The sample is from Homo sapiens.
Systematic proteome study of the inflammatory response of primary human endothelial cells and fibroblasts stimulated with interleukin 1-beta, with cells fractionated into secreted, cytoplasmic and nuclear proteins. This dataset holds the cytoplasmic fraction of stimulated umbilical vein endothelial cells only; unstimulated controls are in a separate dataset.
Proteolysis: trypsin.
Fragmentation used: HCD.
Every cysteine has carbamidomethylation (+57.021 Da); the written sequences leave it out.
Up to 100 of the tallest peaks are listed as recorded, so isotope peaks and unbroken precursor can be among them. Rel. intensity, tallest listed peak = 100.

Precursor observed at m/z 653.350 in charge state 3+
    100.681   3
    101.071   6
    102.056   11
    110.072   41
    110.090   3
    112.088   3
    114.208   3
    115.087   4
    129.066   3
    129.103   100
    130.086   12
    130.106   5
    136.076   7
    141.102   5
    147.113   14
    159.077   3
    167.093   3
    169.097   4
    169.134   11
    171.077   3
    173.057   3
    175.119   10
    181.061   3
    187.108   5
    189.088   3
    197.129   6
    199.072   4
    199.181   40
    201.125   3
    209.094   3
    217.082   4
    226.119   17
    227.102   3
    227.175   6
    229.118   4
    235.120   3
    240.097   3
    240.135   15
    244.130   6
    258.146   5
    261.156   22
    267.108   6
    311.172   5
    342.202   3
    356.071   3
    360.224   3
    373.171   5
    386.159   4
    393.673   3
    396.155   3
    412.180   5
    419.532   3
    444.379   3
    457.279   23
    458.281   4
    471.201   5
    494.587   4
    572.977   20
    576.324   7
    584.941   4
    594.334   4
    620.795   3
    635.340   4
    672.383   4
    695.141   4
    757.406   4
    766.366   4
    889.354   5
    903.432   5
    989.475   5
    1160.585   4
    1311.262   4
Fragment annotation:
147.113	y1
261.156	y2
360.224	y3
457.279	y4
594.334	y5
989.475	y8
227.175	b2
342.202	b3
757.406	b7
129.103	y1-H2O
130.086	y1-NH3
244.130	y2-NH3
199.181	a2
240.135	internal TGV-H2O
258.146	internal TGV
311.172	internal PVN
373.171	internal DEK
102.056	immonium E
110.072	immonium H
130.106	y1-H2O 13C
458.281	y4 13C
Candidates:
1) IIDEKTGVIEHEHPVNK (confidence 99%)
PTMs: none
Molecular formula: C86H140N24O28
Intensity explained: 58%
Organism: Homo sapiens